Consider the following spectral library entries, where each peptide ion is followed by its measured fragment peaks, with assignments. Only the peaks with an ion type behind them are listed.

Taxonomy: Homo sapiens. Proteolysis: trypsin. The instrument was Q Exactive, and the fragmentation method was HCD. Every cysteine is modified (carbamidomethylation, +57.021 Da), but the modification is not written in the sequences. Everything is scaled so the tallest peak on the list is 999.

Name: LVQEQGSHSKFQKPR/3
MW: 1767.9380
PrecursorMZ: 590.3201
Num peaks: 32
101.071 173 immonium Q
110.071 38 immonium H
175.119 49 y1
185.165 803 a2
213.159 206 b2
228.134 52 int. VQ
230.111 30 int. QE-CO
240.096 33 int. QE-H2O
258.108 62 int. QE
272.171 124 y2
341.218 70 b3
400.266 73 y3
514.292 33 y8²⁺
528.325 73 y4
552.620 39 y14³⁺
557.805 36 y9²⁺
586.320 187 y10²⁺
641.343 137 y11-H2O²⁺
641.836 217 y11-NH3²⁺
650.348 181 y11²⁺
675.391 166 y5
705.864 180 y12-H2O²⁺
714.869 439 y12²⁺
769.892 371 y13-H2O²⁺
770.387 999 y13-NH3²⁺
778.898 681 y13²⁺
803.486 88 y6
819.915 32 y14-NH3²⁺
828.432 243 y14²⁺
890.518 170 y7
1027.576 61 y8
1171.626 74 y10
Assignment confidence: 99%

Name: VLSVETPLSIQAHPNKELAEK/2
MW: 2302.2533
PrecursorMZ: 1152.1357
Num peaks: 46
159.113 79 int. SV-CO
185.165 143 a2
187.107 134 int. SV
201.123 67 int. LS
213.159 232 b2
229.118 55 int. VE
276.155 62 y2
282.181 346 b3-H2O
300.191 267 b3
316.150 135 int. SVE
330.166 78 y3-NH3
347.192 164 y3
381.249 184 b4-H2O
417.197 100 int. SVET
429.233 126 int. LSVE
460.276 164 y4
510.291 68 b5-H2O
528.302 101 b5
589.317 106 y5
611.338 165 b6-H2O
629.349 112 b6
653.360 77 int. PNKELA
717.414 58 y6
831.456 59 y7
837.960 511 y15²⁺
888.484 294 y16²⁺
928.507 982 y8
953.005 106 y17²⁺
1002.539 94 y18²⁺
1046.055 232 y19²⁺
1065.567 298 y9
1102.603 64 y20²⁺
1136.603 238 y10
1143.126 179 precursor-H2O²⁺
1143.626 304 precursor-NH3²⁺
1247.640 173 y11-NH3
1264.662 261 y11
1347.754 61 a13
1375.756 219 b13
1377.750 212 y12
1464.777 271 y13
1656.910 71 y15-H2O
1657.895 79 y15-NH3
1674.915 999 y15
1775.961 196 y16
1905.007 136 y17
Assignment confidence: 99%

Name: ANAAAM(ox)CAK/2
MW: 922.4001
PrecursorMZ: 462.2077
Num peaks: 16
129.102 795 y1-H2O
130.086 140 y1-NH3
147.112 190 y1
158.092 286 a2
169.061 297 b2-NH3
186.087 999 b2
240.098 125 b3-NH3
257.124 374 b3
378.180 193 y3
525.214 308 y4
532.255 570 y5-CH4SO
596.253 827 y5
603.289 335 y6-CH4SO
667.288 447 y6
674.326 429 y7-CH4SO
738.325 394 y7
Assignment confidence: 99%

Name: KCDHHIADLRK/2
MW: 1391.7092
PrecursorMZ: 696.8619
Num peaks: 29
110.071 115 immonium H
129.102 178 y1-H2O
147.112 24 y1
253.094 21 int. DH
270.192 30 int. LR
275.125 35 int. HH
289.132 50 b2
404.159 185 b3
416.297 999 y3
437.214 25 int. HIAD
495.285 85 y8²⁺
513.225 30 a4
531.326 36 y4
541.218 214 b4
602.360 141 y5
623.808 186 b10²⁺
632.813 543 y10²⁺
650.281 29 a5
678.277 152 b5
687.855 259 precursor-H2O²⁺
715.444 303 y6
763.367 23 a6
791.359 128 b6
852.502 360 y7
959.409 104 b8-H2O
977.424 702 b8
989.561 249 y8
1104.588 133 y9
1264.627 74 y10
Assignment confidence: 99%

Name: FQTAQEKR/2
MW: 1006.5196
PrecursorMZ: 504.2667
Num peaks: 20
101.071 26 immonium Q
120.081 826 immonium F
157.108 35 y1-H2O
158.092 33 y1-NH3
175.119 668 y1
258.145 32 int. EK
259.107 133 b2-NH3
276.134 266 b2
303.213 189 y2
421.727 111 y7-H2O²⁺
422.220 117 y7-NH3²⁺
432.257 40 y3
495.749 26 precursor-NH3²⁺
560.314 94 y4
631.349 239 y5
715.371 54 y6-NH3
732.397 999 y6
842.452 25 y7-H2O
843.430 111 y7-NH3
860.458 52 y7
Assignment confidence: 99%